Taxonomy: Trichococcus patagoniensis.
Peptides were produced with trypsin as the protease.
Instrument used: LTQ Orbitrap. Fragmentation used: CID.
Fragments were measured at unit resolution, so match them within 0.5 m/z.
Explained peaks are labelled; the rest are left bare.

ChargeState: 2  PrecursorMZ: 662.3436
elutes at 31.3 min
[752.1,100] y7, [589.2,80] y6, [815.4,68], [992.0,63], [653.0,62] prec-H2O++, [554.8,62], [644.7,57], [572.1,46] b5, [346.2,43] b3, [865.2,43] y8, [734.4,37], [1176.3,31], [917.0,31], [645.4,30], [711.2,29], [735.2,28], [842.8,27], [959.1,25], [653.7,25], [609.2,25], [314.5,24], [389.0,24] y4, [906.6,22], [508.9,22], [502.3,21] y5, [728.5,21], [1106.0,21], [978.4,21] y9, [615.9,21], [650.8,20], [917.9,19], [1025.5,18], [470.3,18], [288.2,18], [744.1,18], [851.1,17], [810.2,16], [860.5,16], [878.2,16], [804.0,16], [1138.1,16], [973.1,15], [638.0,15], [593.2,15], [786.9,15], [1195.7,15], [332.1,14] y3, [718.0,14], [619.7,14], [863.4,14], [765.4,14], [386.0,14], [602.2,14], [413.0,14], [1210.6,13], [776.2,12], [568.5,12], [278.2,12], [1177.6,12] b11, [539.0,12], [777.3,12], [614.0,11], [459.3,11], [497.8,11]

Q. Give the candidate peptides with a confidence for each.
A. ANC(cam)LLYSIGNAK (very strong)

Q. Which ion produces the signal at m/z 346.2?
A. m/z 346.2: b3, the first 3 residues (ANC), charge 1+.